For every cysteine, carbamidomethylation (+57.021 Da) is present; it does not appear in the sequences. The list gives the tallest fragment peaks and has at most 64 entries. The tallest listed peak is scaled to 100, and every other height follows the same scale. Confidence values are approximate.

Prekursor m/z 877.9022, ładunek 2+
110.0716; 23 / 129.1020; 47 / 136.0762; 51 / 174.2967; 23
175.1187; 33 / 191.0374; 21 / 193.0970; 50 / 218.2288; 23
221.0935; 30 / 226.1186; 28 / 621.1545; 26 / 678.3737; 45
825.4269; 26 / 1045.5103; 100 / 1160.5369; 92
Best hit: GYMDKDGYFWFVAR
Certainty: 90%
Modified residues: none
Theoretical neutral mass: 1753.7923 Da
Mass error: -1.4 ppm
Organism: Homo sapiens
Residues the ladder does not order: G1-Y2, M3-K5, G7-Y8, W10-A13
Fragment matches: 1045.5103 (y8) | 1160.5369 (y9) | 136.0762 (Imm-Y) | 193.0970 (a2) | 678.3737 (y5) | 175.1187 (y1) | 221.0935 (b2) | 825.4269 (y6)

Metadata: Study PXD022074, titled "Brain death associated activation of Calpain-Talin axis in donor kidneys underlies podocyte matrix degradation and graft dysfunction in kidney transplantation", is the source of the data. The sample derives from Homo sapiens. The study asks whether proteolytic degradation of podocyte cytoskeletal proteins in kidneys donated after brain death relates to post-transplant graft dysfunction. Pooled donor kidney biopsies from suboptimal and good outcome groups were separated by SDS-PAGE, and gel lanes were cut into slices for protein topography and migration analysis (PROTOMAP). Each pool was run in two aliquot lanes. Recorded for this sample: run type: fraction series; material: kidney cortex biopsy, pooled; fraction: gel slice 12. Cleavage enzyme: trypsin. Spectra were acquired on Q Exactive HF.